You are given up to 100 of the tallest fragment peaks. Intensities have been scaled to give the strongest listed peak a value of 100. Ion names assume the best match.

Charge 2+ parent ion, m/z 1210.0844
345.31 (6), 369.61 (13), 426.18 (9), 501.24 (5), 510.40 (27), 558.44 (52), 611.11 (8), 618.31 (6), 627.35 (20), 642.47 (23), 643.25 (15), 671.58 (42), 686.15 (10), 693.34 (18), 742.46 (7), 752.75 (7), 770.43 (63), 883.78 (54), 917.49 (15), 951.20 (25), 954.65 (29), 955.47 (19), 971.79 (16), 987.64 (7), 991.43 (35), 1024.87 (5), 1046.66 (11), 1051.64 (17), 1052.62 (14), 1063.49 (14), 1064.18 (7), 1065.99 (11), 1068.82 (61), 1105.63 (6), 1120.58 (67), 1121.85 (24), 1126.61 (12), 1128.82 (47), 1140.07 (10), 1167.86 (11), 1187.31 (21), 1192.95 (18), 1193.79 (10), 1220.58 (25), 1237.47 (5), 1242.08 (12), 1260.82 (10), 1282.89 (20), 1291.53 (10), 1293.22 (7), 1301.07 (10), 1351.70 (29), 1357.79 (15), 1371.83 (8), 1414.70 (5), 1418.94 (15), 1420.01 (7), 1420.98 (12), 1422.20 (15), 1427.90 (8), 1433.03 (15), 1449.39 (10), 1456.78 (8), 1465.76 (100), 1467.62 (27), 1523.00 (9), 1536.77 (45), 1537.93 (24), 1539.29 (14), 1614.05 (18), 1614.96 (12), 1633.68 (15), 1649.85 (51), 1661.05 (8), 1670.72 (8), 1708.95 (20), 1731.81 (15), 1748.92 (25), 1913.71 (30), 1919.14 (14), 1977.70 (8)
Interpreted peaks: 693.34 (y5), 1063.49 (y8), 1120.58 (y9), 1351.70 (y11), 1465.76 (y12), 1536.77 (y13), 1649.85 (y14), 1748.92 (y15), 1919.14 (y17), 345.31 (b1), 501.24 (b3), 558.44 (b4), 671.58 (b5), 770.43 (b6), 883.78 (b7), 954.65 (b8), 1068.82 (b9), 1614.05 (b14), 618.31 (y4-H2O), 1046.66 (y8-NH3), 951.20 (y17-H2O 2+), 752.75 (b6-H2O), 1051.64 (b9-NH3), 1121.85 (b10-H2O), 1708.95 (b15-H2O), 742.46 (a6), 955.47 (b8 13C), 1052.62 (b9-NH3 13C), 1537.93 (y13 13C), 1614.96 (b14 13C)
Putative IDs:
1. (tmt)-DVGGIVLANAC(cam)GPC(cam)IGQW(diox)DR, strong
Modifications: a TMT 6/10/11-plex tag on the N-terminus, carbamidomethylation on C11, carbamidomethylation on C14 and dioxidation on W18 | Explained intensity: 55% | Protein: Aconitate hydratase, mitochondrial (Aco2, Q99KI0) | Location: 438-457 | Neutral mass: 2418.154 Da

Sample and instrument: The biological material was derived from Mus musculus. Sample conditions: strain: Diversity Outbred; material: heart; mixed in run: 10 mice of ages 6, 12 and 18 months, both sexes. The enzyme used for digestion was trypsin. MS2 spectra: CID, acquired on Orbitrap Fusion. Fragment m/z values are accurate only to about 0.5.